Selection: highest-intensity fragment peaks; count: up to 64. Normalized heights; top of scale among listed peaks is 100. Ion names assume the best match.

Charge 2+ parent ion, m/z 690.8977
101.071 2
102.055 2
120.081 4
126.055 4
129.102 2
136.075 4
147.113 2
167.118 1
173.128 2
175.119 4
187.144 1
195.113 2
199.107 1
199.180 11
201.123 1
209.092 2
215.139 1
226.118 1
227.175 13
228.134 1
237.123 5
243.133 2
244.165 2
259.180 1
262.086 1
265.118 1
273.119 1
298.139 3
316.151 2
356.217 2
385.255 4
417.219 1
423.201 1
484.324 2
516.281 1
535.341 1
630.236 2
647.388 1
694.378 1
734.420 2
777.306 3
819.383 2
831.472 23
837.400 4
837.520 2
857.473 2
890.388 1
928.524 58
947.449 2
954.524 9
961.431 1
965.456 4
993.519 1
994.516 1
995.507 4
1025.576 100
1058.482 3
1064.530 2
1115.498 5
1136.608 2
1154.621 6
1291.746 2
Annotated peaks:
175.12 → y1
385.26 → y3
484.32 → y4
831.47 → y7
928.52 → y8
1025.58 → y9
1154.62 → y10
227.18 → b2
356.22 → b3
1136.61 → y10-H2O
199.18 → a2
167.12 → internal PP-CO
195.11 → internal PP
215.14 → internal LE-CO
243.13 → internal LE
102.06 → immonium E
136.08 → immonium Y
Candidates:
- ILEPPPSYVPIR: near certain, 99%
Bonds covered: 7 of 11 | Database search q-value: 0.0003 | Stretches of unproven order: P6-Y8, P10-I11

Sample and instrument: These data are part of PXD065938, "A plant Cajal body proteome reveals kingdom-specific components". Sample from Nicotiana benthamiana. Conditions of this sample: material: leaf nuclear fractions and isolated Cajal bodies; extract: fluorescence-activated sorted nuclei and particles, crosslink reversed; method: label-free, Orbitrap Exploris 480, top20 HCD; pooled peak list. The proteins were cleaved with trypsin. These are deconvoluted peaks, so an ion of higher charge, the precursor included, can appear at its 1+ m/z.